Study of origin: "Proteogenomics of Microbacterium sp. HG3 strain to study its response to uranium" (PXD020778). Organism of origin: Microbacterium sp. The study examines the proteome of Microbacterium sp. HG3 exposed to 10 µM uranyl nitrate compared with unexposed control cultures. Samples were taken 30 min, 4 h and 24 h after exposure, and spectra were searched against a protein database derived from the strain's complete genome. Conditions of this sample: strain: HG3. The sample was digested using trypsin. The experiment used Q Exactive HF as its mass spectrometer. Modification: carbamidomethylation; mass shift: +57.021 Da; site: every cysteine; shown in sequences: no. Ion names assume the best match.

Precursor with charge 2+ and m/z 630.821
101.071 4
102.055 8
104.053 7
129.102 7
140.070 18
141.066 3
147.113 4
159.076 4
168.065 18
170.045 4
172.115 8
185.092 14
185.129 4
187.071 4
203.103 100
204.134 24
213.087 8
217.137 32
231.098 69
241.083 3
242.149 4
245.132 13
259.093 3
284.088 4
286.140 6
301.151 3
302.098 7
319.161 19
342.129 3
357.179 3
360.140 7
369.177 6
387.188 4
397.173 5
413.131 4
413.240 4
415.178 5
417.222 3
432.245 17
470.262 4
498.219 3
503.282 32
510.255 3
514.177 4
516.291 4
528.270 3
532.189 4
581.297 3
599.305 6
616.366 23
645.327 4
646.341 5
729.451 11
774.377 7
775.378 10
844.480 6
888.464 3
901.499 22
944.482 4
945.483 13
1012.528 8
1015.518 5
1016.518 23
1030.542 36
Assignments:
mz,ion
147.113,y(1) +K
204.134,y(2) +G
319.161,y(3) +D
432.245,y(4) +L
503.282,y(5) +A
616.366,y(6) +I
729.451,y(7) +I
844.480,y(8) +D
901.499,y(9) +G
1030.542,y(10) +E
231.098,b(2) +TE
360.140,b(3) +E
532.189,b(5) +GD
129.102,y(1)-H2O
301.151,y(3)-H2O
1012.528,y(10)-H2O
213.087,b(2)-H2O
342.129,b(3)-H2O
514.177,b(5)-H2O
203.103,a(2)
159.076,int(EG-CO)
185.129,int(IA)
187.071,int(EG)
241.083,int(EE-H2O)
259.093,int(EE)
284.088,int(EGD-H2O)
286.140,int(GDI)
302.098,int(EGD)
357.179,int(ALDG)
413.240,int(DIIA)
102.055,imm E
Interpretation: TEEGDIIALDGK - 99%
Mods: none | Elemental formula: C53H89N13O22 | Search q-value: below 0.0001 | Protein: Succinate--CoA ligase [ADP-forming] subunit beta (sucC, A0AAD3X1V0) | Measured neutral mass: 1259.627 Da | Residues the ladder does not order: T1-E2